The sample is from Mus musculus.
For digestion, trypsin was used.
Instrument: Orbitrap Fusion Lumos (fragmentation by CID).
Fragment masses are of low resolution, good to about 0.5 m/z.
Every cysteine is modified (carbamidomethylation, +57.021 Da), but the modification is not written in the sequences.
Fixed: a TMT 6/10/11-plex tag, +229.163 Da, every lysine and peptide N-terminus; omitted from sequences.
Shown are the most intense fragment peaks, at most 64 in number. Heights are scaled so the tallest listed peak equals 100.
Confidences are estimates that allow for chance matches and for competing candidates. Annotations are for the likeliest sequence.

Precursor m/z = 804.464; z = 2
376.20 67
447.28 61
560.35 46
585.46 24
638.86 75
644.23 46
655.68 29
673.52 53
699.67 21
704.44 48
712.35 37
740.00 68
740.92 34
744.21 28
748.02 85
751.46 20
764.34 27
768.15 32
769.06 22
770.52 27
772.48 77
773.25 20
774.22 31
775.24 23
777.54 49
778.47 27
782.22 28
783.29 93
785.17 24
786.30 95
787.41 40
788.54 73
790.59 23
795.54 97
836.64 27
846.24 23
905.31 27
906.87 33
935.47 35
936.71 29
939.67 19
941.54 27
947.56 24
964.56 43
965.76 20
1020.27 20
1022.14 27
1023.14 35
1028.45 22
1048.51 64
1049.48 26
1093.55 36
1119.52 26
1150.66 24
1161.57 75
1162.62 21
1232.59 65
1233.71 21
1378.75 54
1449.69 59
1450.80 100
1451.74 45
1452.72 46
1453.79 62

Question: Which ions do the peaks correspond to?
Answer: 376.20 y1; 447.28 y2; 560.35 y3; 673.52 y4; 836.64 y5; 964.56 y6; 1093.55 y7; 644.23 b4; 772.48 b5; 935.47 b6; 1048.51 b7; 1161.57 b8; 1232.59 b9; 947.56 y6-NH3; 795.54 p-H2O++; 1049.48 b7 isotope; 1162.62 b8 isotope; 1233.71 b9 isotope

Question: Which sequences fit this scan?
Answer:
1) PGMEQYLLAK 99%